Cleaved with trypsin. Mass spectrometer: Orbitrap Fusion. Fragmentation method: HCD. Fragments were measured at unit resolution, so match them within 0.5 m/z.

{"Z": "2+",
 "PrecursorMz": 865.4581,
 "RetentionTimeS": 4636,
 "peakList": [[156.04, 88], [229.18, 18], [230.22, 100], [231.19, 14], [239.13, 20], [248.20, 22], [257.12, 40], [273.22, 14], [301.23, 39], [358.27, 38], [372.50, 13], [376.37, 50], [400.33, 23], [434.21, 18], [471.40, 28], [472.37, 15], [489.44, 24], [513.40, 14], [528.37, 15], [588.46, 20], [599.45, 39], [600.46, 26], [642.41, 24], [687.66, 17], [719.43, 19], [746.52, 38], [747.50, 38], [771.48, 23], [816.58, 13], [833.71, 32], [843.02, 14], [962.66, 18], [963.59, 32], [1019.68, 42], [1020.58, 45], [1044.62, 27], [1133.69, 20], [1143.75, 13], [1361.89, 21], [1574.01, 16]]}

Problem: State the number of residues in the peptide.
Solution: The peptide is 14 residues long.

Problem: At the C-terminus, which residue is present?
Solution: The residue is histidine (H).

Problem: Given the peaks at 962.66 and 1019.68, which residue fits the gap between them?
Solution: The gap amounts to 57.02; the matching residue is glycine (G) at residue mass 57.02.

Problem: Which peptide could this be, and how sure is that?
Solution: [TMT6plex]-QIGAFSEGINNLTH (very strong)

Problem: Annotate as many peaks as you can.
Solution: 156.04 (y1) | 257.12 (y2) | 358.27 (b1) | 471.40 (b2) | 528.37 (b3) | 599.45 (b4) | 746.52 (b5) | 833.71 (b6) | 962.66 (b7) | 1019.68 (b8) | 239.13 (y2-H2O) | 816.58 (b6-NH3)